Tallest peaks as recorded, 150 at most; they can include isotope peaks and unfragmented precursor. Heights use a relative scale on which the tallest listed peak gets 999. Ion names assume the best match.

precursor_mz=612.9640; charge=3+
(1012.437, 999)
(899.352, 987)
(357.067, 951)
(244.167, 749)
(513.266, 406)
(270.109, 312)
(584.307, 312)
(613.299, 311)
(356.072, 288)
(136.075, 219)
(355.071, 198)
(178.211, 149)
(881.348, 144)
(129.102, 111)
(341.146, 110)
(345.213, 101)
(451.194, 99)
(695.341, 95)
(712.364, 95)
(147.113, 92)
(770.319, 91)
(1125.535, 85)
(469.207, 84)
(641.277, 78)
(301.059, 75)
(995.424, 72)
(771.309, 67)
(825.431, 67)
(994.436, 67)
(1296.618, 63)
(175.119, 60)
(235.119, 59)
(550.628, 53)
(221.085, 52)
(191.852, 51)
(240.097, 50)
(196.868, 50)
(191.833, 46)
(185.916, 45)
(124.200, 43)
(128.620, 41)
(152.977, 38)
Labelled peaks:
* 129.102 = y1-H2O
* 136.075 = imm(Y)
* 147.113 = y1
* 235.119 = b2
* 244.167 = y2
* 270.109 = int(PGD)
* 341.146 = int(PNE)
* 513.266 = y5
* 584.307 = y6
* 641.277 = b5
* 695.341 = y7-NH3
* 712.364 = y7
* 770.319 = b6
* 825.431 = y8
* 881.348 = b7-H2O
* 899.352 = b7
* 994.436 = b8-H2O
* 995.424 = b8-NH3
* 1012.437 = b8
* 1125.535 = b9
Peptide: HPNEYEELLQAPGDPK (prob. 99%)
Calculated mass: 1835.8690 Da | Mass error: +0.6 ppm | Intensity explained: 64% | Bond coverage: 10 of 15 | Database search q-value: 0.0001 | Measured neutral mass: 1835.870 Da

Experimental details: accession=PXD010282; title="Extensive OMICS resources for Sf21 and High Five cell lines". Species listed for the study: Spodoptera frugiperda and Trichoplusia ni. The sample: strain: High Five; material: cells; extract: tryptic peptides, high pH reversed-phase prefractionated; method: MaxQuant Andromeda peak list, HCD FTMS. Digestion: trypsin. The peak lists were processed by MaxQuant, which moves fragments of known charge to their 1+ m/z.